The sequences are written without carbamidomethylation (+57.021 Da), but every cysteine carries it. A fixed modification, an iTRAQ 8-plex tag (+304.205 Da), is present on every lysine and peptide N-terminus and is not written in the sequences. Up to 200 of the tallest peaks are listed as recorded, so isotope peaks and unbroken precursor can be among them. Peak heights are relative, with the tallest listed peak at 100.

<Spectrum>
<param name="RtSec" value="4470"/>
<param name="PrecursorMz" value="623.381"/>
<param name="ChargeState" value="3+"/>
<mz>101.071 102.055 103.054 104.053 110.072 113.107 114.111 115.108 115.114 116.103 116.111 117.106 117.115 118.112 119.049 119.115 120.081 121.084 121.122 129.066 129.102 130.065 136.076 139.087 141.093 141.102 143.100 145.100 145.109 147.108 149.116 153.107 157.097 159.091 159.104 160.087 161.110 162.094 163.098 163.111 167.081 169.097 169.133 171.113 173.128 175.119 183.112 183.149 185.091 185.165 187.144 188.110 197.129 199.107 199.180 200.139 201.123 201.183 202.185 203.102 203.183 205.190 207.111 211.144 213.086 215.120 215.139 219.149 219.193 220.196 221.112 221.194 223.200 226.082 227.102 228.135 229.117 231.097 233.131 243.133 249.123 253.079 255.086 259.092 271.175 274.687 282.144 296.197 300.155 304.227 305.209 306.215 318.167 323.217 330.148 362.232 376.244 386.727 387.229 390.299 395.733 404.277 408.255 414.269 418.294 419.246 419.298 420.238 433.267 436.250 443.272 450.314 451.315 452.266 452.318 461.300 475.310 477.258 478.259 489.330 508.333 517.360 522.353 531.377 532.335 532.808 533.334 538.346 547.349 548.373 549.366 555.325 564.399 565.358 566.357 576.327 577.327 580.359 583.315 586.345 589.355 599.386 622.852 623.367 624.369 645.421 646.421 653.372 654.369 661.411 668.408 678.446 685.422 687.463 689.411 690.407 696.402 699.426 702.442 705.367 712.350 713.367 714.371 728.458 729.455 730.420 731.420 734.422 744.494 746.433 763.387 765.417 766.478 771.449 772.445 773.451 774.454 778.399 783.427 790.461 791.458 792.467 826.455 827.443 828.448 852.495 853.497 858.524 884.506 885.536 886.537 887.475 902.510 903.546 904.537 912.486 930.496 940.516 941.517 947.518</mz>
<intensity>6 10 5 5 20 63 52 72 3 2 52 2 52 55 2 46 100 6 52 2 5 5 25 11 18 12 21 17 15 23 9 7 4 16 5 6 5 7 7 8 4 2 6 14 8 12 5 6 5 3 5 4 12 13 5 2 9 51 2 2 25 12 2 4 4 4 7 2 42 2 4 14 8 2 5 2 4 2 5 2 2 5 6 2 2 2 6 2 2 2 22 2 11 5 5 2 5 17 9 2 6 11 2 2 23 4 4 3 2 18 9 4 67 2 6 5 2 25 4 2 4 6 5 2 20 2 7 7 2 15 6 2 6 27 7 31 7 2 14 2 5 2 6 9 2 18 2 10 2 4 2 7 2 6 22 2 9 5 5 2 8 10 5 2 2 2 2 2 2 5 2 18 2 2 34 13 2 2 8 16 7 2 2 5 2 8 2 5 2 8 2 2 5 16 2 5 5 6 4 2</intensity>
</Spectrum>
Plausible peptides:
  GDVLTLLSSINK [very strong]
Modified residues: only the fixed ones
Calculated monoisotopic mass: 1867.1240 Da
Matched intensity: 40%
Cleavages seen: 10 of 11
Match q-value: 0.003
Annotation: y1 at 451.315, y2 at 565.358, y3 at 678.446, y5 at 852.495, b1 at 362.232, b2 at 477.258, b3 at 576.327, b4 at 689.411, b5 at 790.461, b6 at 903.546, y2-H2O at 547.349, y3-NH3 at 661.411, b5-H2O at 772.445, b6-H2O at 885.536, tag ion at 305.209, reporter at 113.107, reporter at 114.111, reporter at 115.108, reporter at 115.114, reporter at 116.103, reporter at 116.111, reporter at 117.106, reporter at 117.115, reporter at 118.112, reporter at 119.115, reporter at 121.122, tag ion 13C at 306.215, y1 13C at 452.318, b2 13C at 478.259, y2 13C at 566.357, b3 13C at 577.327, b5-H2O 13C at 773.451, b5-H2O 13C2 at 774.454, b5 13C at 791.458, b5 13C2 at 792.467, y5 13C at 853.497, b6-H2O 13C at 886.537

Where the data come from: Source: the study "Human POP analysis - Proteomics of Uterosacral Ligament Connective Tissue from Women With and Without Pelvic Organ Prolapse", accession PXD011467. Sampled organism(s): Homo sapiens. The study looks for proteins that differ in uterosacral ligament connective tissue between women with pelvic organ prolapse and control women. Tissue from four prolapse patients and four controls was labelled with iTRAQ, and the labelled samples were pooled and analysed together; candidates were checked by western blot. Sample details: material: uterosacral ligament connective tissue. Enzyme: trypsin. The instrument was Q Exactive.